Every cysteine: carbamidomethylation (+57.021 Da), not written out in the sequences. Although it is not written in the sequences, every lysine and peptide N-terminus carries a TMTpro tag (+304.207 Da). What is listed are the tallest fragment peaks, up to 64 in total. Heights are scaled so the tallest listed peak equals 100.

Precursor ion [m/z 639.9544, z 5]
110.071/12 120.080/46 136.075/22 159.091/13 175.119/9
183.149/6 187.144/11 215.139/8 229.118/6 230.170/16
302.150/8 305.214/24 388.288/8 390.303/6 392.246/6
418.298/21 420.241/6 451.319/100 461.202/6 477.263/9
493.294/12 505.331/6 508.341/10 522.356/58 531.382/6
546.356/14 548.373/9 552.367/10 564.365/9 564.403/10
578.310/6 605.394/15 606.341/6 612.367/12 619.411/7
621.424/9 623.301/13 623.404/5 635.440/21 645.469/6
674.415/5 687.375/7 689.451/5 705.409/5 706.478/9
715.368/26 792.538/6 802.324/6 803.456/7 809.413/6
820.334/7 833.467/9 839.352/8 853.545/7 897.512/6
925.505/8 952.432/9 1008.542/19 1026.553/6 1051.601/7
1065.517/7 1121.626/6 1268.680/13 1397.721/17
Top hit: GDTHPLTLEEILDETQHLDIGLK - 90%
Formula: C129[13C]14H233N31[15N]4O46
Calculated mass: 3194.7320 Da
Mass error: +1.1 ppm
Share of listed intensity explained: 35%
Cleavages seen: 10 of 22
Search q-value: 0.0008
Taxon: Mus musculus
Neutral mass: 3194.736 Da
What each peak is:
110.071/12(immonium H) 120.080/46(unassigned) 136.075/22(unassigned) 159.091/13(unassigned) 175.119/9(unassigned)
183.149/6(unassigned) 187.144/11(unassigned) 215.139/8(unassigned) 229.118/6(unassigned) 230.170/16(unassigned)
302.150/8(unassigned) 305.214/24(whole tag) 388.288/8(unassigned) 390.303/6(unassigned) 392.246/6(unassigned)
418.298/21(unassigned) 420.241/6(unassigned) 451.319/100(y1) 461.202/6(unassigned) 477.263/9(b2)
493.294/12(unassigned) 505.331/6(unassigned) 508.341/10(unassigned) 522.356/58(unassigned) 531.382/6(unassigned)
546.356/14(unassigned) 548.373/9(unassigned) 552.367/10(unassigned) 564.365/9(unassigned) 564.403/10(y2)
578.310/6(b3) 605.394/15(unassigned) 606.341/6(unassigned) 612.367/12(unassigned) 619.411/7(unassigned)
621.424/9(y3) 623.301/13(unassigned) 623.404/5(unassigned) 635.440/21(unassigned) 645.469/6(unassigned)
674.415/5(unassigned) 687.375/7(a4) 689.451/5(unassigned) 705.409/5(unassigned) 706.478/9(unassigned)
715.368/26(b4) 792.538/6(unassigned) 802.324/6(unassigned) 803.456/7(unassigned) 809.413/6(unassigned)
820.334/7(unassigned) 833.467/9(unassigned) 839.352/8(unassigned) 853.545/7(unassigned) 897.512/6(a6)
925.505/8(b6) 952.432/9(unassigned) 1008.542/19(b7-H2O) 1026.553/6(b7) 1051.601/7(unassigned)
1065.517/7(unassigned) 1121.626/6(b8-H2O) 1268.680/13(b9) 1397.721/17(b10)

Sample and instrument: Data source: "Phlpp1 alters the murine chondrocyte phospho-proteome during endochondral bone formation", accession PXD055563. Sample organism: Mus musculus. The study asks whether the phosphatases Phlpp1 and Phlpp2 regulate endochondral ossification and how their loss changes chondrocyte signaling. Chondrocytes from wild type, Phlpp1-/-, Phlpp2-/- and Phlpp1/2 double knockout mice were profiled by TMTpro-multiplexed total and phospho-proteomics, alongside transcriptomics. Sample details: material: chondrocytes; extract: total protein (unenriched); fraction: 01. Cleaved with trypsin. The experiment used Orbitrap Fusion Lumos as its mass spectrometer.